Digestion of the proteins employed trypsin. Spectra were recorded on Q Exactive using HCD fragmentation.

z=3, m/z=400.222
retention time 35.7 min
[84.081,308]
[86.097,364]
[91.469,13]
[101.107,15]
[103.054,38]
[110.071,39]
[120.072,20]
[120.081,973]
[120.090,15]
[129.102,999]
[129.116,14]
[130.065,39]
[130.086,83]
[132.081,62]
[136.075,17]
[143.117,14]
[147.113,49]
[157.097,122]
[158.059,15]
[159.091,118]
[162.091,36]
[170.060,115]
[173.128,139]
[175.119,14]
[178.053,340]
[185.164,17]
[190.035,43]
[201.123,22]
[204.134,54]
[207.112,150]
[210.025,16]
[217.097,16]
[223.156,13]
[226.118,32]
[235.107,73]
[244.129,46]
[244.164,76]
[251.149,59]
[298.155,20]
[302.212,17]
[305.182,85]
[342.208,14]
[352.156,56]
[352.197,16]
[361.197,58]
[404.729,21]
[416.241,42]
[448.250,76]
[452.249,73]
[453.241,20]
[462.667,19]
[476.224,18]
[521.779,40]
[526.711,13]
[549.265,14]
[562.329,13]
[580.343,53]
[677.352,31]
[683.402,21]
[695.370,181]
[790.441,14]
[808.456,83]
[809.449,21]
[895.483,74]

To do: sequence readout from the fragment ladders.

The precursor appears at m/z 400.222 with charge 3+; its neutral mass is 1197.644 Da.

Reading the y ions from the C-terminus, with water plus a proton (19.018) as the start:
y1 147.113: +128.095 = K
y2 204.134: +57.021 = G
y3 305.182: +101.048 = T
y4 452.249: +147.067 = F
y5 580.343: +128.094 = K
y6 695.370: +115.027 = D
y7 808.456: +113.086 = L/I
y8 895.483: +87.027 = S
End of the y ladder to MH+: 303.17 = possibly F + R

These singly charged ions give only part of the sequence: [303.17 Da]SLDKFTGK. I and L are not distinguished.

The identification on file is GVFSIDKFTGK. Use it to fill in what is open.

303.17 = GVF (calculated 303.158)
The peptide's calculated mass is 1197.639 Da.

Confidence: confident, 99%
Marked peaks: [(129.102, "a2"), (120.081, "immonium F"), (86.097, "immonium L/I"), (84.081, "immonium K-NH3"), (695.370, "y6"), (207.112, "int. FS-CO"), (173.128, "int. SI-CO"), (157.097, "b2"), (305.182, "y3"), (130.086, "y1-NH3"), (808.456, "y7"), (448.250, "y8²⁺"), (895.483, "y8"), (452.249, "y4"), (235.107, "int. FS"), (204.134, "y2"), (580.343, "y5"), (147.113, "y1"), (244.129, "int. DK"), (521.779, "y9²⁺"), (677.352, "y6-H2O"), (201.123, "int. SI"), (404.729, "y7²⁺"), (217.097, "int. FS-H2O"), (101.107, "immonium K"), (790.441, "y7-H2O"), (562.329, "y5-H2O")]